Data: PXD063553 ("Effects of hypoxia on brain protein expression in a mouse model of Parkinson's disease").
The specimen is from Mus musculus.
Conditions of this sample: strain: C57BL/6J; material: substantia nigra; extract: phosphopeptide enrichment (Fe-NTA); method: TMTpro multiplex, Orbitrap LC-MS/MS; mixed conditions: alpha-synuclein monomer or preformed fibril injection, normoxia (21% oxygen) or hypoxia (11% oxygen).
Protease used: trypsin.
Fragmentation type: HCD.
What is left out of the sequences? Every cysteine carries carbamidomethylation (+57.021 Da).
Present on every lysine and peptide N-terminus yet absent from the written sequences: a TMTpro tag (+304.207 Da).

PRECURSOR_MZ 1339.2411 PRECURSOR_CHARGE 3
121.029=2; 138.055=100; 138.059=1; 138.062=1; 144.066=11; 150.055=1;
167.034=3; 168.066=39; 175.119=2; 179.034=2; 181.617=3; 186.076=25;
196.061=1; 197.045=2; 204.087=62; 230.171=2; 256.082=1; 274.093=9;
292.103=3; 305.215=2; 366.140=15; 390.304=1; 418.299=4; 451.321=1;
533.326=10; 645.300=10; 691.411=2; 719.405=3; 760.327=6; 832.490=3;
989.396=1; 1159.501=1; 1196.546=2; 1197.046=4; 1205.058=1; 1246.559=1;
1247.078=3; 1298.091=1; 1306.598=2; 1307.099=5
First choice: LDWLGNCSGLNDDSYGYR plus an N-glycan near 1607 Da; its composition is open
Conf.: highly likely, 90%
Precursor neutral mass: 4014.701 Da
Annotation: oxonium HexNAc fragment at 138.055; oxonium HexNAc fragment at 144.066; oxonium HexNAc-2H2O at 168.066; y1+ at 175.119; oxonium HexNAc-H2O at 186.076; oxonium HexNAc at 204.087; cleaved tag at 305.215; oxonium HexHexNAc at 366.140; a1+ at 390.304; b1+ at 418.299; b2+ at 533.326; y5+ at 645.300; a3+ at 691.411; b3+ at 719.405; y6+ at 760.327; b4+ at 832.490; y8+ at 989.396; y10+ at 1159.501; Y0++ at 1205.058; Y1++ at 1306.598; Y1++ M+1 at 1307.099